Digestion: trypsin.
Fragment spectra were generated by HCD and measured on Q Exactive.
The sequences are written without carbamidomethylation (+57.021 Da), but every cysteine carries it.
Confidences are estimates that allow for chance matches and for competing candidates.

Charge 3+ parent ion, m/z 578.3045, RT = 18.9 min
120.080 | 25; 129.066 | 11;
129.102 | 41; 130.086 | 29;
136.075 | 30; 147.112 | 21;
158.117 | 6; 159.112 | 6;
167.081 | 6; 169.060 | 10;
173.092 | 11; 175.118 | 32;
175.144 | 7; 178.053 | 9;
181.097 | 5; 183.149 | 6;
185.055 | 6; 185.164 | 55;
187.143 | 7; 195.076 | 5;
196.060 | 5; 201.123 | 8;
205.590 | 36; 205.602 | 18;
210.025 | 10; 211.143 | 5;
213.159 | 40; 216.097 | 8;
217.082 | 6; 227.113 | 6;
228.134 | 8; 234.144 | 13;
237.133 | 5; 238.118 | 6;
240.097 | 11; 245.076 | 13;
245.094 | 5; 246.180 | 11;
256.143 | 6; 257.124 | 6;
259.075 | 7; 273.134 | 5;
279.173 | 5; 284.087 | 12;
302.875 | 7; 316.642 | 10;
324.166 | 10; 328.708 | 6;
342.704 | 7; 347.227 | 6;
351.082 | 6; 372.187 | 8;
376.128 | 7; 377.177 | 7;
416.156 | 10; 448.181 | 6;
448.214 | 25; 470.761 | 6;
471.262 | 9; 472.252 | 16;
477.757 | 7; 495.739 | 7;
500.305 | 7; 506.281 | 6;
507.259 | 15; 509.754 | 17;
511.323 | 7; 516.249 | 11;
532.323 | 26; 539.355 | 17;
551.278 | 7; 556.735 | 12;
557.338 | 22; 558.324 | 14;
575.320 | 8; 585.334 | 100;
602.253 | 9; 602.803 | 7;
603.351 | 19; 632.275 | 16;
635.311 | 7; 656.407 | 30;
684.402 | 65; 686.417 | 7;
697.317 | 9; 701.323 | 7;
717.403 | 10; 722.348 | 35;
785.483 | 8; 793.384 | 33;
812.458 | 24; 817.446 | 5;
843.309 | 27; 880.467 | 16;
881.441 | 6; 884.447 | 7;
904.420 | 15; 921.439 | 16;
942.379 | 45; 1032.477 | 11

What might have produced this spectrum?
* SRDLLVQQASQCLSK 99%

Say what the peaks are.
129.102: y1-18, 130.086: y1-17, 147.112: y1, 227.113: b2-17, 234.144: y2, 342.704: b6^2, 347.227: y3, 376.128: internal-SQC, 470.761: b8^2, 472.252: b4, 506.281: b9^2, 507.259: y4, 516.249: y9-18^2, 557.338: a5, 585.334: b5, 635.311: y5, 656.407: a6, 684.402: b6, 722.348: y6, 793.384: y7, 812.458: b7, 904.420: y8-17, 921.439: y8, 1032.477: y9-17